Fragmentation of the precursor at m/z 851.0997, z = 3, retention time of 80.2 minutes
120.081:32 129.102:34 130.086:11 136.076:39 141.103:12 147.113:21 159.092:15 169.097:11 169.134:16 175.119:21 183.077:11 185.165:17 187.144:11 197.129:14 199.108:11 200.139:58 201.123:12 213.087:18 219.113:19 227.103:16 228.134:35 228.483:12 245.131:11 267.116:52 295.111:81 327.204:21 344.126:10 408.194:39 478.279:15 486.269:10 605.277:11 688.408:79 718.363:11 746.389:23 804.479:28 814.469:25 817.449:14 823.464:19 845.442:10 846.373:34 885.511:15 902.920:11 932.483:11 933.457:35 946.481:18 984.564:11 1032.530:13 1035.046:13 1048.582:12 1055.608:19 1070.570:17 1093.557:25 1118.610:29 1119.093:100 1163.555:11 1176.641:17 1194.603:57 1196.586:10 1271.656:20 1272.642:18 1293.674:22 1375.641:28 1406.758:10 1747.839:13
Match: NLVAVGHLPFQPDMVSQLEAEEK (99%)
Modified residues: none
Formula: C113H179N29O36S
Calculated monoisotopic mass: 2550.2788 Da
Mass error: -0.6 ppm
Intensity explained: 32%
Source protein: Zinc finger protein 227 (ZNF227, Q86WZ6)
Location: 58-80
Species: Homo sapiens
Ion assignments: F immonium at 120.081, y1-18 at 129.102, y1-17 at 130.086, y1 at 147.113, a2 at 200.139, b2 at 228.134, b3 at 327.204, PDM internal at 344.126, LPFQ internal at 486.269, y5 at 605.277, y6 at 718.363, b8 at 804.479, y8 at 933.457, y9 at 1032.530, b10 at 1048.582, y10 at 1163.555, b11 at 1176.641, b22-17^2 at 1194.603, y12 at 1375.641, y15 at 1747.839
Apparently also in the isolation window: YMLVTFEEPPYAIK [z=2] - b2 at 295.111, b3 at 408.194, y6 at 688.408, y7 at 817.449, y9 at 1093.557, y11 at 1293.674, y12 at 1406.758

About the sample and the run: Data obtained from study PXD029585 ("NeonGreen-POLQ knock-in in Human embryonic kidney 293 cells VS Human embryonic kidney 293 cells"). The sample was sourced from Homo sapiens. Nuclear extracts (5 mg) immunoprecipitated with mNeonGreen-Trap magnetic agarose beads, on-bead trypsin/LysC digestion, C18 StageTip desalting; label-free nanoLC-MS/MS on Orbitrap Exploris 480. Sample conditions: strain: HEK-293T; material: nuclear extract; extract: mNeonGreen-Trap immunoprecipitation. Proteins were proteolysed with trypsin. For these measurements the instrument was Orbitrap Exploris 480 and fragmentation was done by HCD.